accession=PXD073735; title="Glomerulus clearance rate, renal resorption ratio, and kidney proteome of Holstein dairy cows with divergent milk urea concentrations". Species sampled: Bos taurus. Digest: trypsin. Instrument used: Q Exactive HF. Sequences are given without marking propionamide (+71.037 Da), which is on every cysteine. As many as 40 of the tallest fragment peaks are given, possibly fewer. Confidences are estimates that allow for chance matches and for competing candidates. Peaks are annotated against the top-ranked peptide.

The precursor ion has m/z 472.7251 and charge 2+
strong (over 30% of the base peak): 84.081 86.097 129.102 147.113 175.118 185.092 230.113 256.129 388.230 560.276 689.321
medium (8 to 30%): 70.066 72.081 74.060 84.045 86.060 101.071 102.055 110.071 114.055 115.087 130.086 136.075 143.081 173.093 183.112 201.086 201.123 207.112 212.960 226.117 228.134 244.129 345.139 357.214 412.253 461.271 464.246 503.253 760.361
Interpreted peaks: y1 (175.118) | y4 (388.230) | y5 (503.253) | y6 (560.276) | y7 (689.321) | y8 (760.361) | b1 (114.055) | b2 (185.092) | b3 (256.129) | a1 (86.060) | a3 (228.134) | imm. V (72.081) | imm. E-H2O (84.045) | imm. E (102.055)
Proposed peptide: [+42.0106]-AAAEGDGGVR (0.99)
Mods: acetylation on the N-terminus | Elemental formula: C37H61N13O16 | Precursor mass error: -0.3 ppm | Protein match: Peroxisomal biogenesis factor 19 (PEX19, Q3SZD1) | Residues: 2-11 | Taxon: Bos taurus | Observed mass: 943.436 Da | Residues the ladder does not order: G7-V9